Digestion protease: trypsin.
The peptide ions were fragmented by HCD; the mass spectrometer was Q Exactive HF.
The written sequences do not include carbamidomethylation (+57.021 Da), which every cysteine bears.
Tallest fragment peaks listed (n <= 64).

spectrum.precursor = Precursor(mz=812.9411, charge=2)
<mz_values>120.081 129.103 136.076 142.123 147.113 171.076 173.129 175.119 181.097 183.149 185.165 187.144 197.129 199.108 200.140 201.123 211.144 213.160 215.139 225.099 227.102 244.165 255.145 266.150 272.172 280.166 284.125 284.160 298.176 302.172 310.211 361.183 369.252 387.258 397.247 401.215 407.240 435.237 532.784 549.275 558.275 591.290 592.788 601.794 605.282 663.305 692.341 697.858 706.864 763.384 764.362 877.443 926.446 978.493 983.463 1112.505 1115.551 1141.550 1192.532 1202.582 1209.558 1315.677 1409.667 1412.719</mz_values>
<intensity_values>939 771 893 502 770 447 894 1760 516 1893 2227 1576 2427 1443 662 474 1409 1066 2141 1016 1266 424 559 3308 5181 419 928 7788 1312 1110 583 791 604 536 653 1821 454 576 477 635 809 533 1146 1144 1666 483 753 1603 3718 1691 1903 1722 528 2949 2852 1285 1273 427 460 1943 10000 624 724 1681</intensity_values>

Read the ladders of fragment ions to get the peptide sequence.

Precursor: m/z 812.9411; charge: 2+; neutral mass: 1623.868 Da.

y ladder, read from the C-terminal end, beginning with water plus a proton (19.018):
y1 175.119: +156.101 = R
y2 272.172: +97.053 = P
y3 401.215: +129.043 = E
y5 663.305: +262.090 = a gap, perhaps D + F, or M + M
y6 764.362: +101.057 = T
y7 877.443: +113.081 = L/I
y8 978.493: +101.050 = T
y9 1115.551: +137.058 = H
y10 1202.582: +87.031 = S
y11 1315.677: +113.095 = L/I
y12 1412.719: +97.042 = P
From the end of the y ladder to the whole peptide (MH+): 212.16 = a gap, perhaps L/I + V

b fragments, read from the N-terminus, starting with one proton (1.007):
b2 213.160: +212.153 = a gap, perhaps L/I + V
b3 310.211: +97.051 = P

These singly charged ions give only part of the sequence: [212.153 Da]PLSHTLT[262.090 Da]EPR. Each L may be isoleucine.

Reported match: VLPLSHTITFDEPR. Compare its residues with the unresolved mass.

Gap 212.153 -> VL (212.152)
Gap 262.090 -> FD (262.095)
Calculated mass 1623.862 Da; observed 1623.868 Da.

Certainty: high, 99%
Peaks accounted for:
* 120.081 = Imm-F
* 175.119 = y1
* 185.165 = a2
* 213.160 = b2
* 255.145 = y2-NH3
* 272.172 = y2
* 280.166 = PLS-H2O internal
* 298.176 = PLS internal
* 310.211 = b3
* 401.215 = y3
* 435.237 = PLSH internal
* 549.275 = y9-H2O^2
* 558.275 = y9^2
* 592.788 = y10-H2O^2
* 601.794 = y10^2
* 663.305 = y5
* 697.858 = y12-H2O^2
* 706.864 = y12^2
* 764.362 = y6
* 877.443 = y7
* 978.493 = y8
* 1115.551 = y9
* 1202.582 = y10
* 1315.677 = y11
* 1412.719 = y12